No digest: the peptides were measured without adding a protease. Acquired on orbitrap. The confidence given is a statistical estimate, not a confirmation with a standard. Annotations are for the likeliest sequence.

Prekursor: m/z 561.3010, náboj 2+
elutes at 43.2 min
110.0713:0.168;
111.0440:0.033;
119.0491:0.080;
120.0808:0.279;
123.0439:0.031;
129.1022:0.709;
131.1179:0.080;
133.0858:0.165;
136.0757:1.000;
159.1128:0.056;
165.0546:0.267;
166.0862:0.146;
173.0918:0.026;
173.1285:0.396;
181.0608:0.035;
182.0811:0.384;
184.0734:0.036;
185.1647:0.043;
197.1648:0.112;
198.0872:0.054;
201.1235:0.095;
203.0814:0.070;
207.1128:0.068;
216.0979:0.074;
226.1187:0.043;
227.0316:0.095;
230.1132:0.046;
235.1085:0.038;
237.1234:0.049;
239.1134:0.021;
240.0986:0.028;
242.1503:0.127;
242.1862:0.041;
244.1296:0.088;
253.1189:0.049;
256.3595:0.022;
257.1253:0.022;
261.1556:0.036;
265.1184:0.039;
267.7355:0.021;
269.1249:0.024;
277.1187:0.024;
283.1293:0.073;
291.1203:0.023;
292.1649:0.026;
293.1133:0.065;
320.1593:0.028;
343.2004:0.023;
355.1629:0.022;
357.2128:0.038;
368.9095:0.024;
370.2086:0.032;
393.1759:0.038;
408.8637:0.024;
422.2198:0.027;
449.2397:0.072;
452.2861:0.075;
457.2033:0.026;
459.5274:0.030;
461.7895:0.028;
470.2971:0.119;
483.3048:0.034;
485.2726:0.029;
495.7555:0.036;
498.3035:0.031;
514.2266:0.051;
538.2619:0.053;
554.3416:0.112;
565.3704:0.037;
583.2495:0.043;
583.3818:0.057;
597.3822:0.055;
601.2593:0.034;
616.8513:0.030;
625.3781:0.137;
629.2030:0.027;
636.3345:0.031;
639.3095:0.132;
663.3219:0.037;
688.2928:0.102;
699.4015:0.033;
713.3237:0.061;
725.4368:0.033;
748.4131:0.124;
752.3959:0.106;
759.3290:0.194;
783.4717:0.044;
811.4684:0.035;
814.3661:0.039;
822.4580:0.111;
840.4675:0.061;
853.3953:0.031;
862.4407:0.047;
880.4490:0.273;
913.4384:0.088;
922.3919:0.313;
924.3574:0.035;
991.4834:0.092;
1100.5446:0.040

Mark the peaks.
immonium F = 120.0808 | y1 = 166.0862 | b2 = 242.1503 | y5++ = 320.1593 | b3 = 370.2086 | y8-H2O++ = 495.7555 | y4 = 538.2619 | y5 = 639.3095 | y6 = 752.3959 | y7-H2O = 862.4407 | y7 = 880.4490 | y8-NH3 = 991.4834

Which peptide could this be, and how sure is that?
{"IQQLTSERF": "firm"}

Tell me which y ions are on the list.
y1, y4, y5, y6 and y7.

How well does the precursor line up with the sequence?
The deviation from the calculated m/z of 561.3011 is -0.2 ppm.

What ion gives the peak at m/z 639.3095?
m/z 639.3095: y5, the last 5 residues (TSERF), charge 1+.

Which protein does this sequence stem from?
AT-rich interactive domain-containing protein 4A (ARID4A, P29374), residues 922 to 930.